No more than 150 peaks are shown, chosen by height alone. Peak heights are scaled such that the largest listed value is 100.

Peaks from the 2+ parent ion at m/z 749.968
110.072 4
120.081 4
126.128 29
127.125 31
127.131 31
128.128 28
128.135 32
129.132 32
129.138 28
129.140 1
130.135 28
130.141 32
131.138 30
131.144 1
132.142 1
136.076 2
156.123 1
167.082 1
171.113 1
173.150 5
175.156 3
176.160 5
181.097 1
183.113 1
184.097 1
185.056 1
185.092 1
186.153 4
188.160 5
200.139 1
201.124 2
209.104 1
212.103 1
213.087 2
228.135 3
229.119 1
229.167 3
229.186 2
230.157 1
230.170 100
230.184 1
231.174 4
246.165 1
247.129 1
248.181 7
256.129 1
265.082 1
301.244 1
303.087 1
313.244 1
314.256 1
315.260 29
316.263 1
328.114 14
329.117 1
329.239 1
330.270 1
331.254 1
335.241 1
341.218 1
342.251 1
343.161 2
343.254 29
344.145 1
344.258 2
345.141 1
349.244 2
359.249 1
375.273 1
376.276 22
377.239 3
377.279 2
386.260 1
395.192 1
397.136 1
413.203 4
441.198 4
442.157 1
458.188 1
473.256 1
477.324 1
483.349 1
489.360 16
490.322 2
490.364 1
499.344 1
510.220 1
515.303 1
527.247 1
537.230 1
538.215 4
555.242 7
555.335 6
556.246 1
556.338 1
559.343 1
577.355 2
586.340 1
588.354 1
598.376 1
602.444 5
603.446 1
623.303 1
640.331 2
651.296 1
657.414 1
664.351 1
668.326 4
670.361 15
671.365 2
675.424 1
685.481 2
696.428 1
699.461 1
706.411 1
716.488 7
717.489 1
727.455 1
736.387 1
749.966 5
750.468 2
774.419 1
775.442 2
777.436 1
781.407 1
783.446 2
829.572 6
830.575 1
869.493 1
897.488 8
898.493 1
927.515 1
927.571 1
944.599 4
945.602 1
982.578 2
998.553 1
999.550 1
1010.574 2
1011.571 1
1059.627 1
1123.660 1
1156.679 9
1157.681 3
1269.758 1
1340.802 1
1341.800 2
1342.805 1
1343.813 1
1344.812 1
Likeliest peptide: [TMT6plex]-LPDDINILK[TMT6plex] - secure, 99%
Modified residues: a TMT 6/10/11-plex tag on the N-terminus and a TMT 6/10/11-plex tag on K9 | Formula: C63[13C]8H121N13[15N]2O19 | Matched intensity: 85% | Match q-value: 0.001 | Measured neutral mass: 1497.921 Da | Order not fixed by the main ion series: none
Assignments:
376.28  y1 +K[TMT6plex]
489.36  y2 +L
602.44  y3 +I
716.49  y4 +N
829.57  y5 +I
944.60  y6 +D
1059.63  y7 +D
1156.68  y8 +P
343.25  b1 +[TMT6plex]-L
555.34  b3 +PD
670.36  b4 +D
783.45  b5 +I
897.49  b6 +N
1010.57  b7 +I
1123.66  b8 +L
359.25  y1-NH3
699.46  y4-NH3
927.57  y6-NH3
315.26  a1
869.49  a6
982.58  a7
749.97  prec 2+
185.09  internal PD-CO
200.14  internal IN-CO
201.12  internal DI-CO
213.09  internal PD
228.14  internal IN
229.12  internal DI
328.11  internal PDD
341.22  internal INI
343.16  internal DIN
344.15  internal DDI
441.20  internal PDDI
458.19  internal DDIN
555.24  internal PDDIN
668.33  internal PDDINI
230.17  intact tag
126.13  reporter ion
127.13  reporter ion
127.13  reporter ion
128.13  reporter ion
128.14  reporter ion
129.13  reporter ion
129.14  reporter ion
129.14  reporter ion
130.14  reporter ion
130.14  reporter ion
131.14  reporter ion
131.14  reporter ion
132.14  reporter ion iso1
231.17  intact tag iso1
316.26  a1 iso1
329.12  internal PDD iso1
344.26  b1 iso1
377.28  y1 iso1
490.36  y2 iso1
556.25  internal PDDIN iso1
556.34  b3 iso1
603.45  y3 iso1
671.37  b4 iso1
717.49  y4 iso1
750.47  prec 2+ iso1
830.58  y5 iso1
898.49  b6 iso1
945.60  y6 iso1
1011.57  b7 iso1
1157.68  y8 iso1

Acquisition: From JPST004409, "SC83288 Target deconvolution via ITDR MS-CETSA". The sample is from Plasmodium falciparum. The proteins had been digested by trypsin. Fragmentation was carried out by HCD, with Q Exactive as the instrument.